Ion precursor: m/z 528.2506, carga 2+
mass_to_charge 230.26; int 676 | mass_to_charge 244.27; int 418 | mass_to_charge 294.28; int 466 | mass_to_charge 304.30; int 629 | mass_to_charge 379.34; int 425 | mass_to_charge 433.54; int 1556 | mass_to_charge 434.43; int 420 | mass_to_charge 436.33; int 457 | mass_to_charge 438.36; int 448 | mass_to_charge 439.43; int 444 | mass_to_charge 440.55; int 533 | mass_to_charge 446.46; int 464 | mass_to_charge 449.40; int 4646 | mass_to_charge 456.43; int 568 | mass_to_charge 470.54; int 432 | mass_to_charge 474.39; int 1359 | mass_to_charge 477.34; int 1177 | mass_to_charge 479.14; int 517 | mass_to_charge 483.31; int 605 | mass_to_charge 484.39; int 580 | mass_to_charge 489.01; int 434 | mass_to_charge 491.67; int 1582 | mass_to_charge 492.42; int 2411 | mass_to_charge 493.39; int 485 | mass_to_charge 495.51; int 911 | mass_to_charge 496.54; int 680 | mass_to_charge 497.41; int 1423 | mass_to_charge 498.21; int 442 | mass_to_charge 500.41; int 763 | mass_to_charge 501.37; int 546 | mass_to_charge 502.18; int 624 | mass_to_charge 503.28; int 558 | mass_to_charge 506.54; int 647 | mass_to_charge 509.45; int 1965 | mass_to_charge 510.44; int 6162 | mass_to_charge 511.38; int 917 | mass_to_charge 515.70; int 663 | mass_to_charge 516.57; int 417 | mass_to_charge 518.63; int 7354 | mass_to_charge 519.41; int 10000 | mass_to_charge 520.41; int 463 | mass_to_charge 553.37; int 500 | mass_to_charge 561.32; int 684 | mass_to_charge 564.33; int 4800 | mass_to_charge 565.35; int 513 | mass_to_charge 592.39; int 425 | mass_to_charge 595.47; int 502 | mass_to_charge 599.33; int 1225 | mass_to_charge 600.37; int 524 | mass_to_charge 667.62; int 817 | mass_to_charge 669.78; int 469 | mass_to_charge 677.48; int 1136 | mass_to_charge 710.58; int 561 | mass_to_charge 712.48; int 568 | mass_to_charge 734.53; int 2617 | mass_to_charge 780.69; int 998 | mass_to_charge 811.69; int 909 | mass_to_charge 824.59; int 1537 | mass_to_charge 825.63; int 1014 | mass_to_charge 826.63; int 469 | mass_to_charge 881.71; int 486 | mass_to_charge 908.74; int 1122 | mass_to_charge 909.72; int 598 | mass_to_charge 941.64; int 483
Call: GTYGLSC[Propionamide]QR
Chance of being right: 0.70
Peak annotations: 294.28 = a3, 304.30 = b3-H2O, 379.34 = b4, 449.40 = y7(2+), 474.39 = b5-H2O, 477.34 = y3, 492.42 = b5, 493.39 = b5+i, 519.41 = p-H2O(2+), 561.32 = b6-H2O, 564.33 = y4, 565.35 = y4+i, 677.48 = y5, 734.53 = y6

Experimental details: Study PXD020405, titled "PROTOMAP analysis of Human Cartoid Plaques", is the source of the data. The sample was obtained from Homo sapiens. Sample details: material: carotid atherosclerotic plaque tissue; clinical group: carotid atherosclerosis; method: SDS-PAGE in-gel tryptic digest, label-free LC-MS/MS; fraction: gel band 7. Protease for the digest: trypsin. The technique used to fragment the peptides was CID. Fragment tolerance: 0.5 m/z.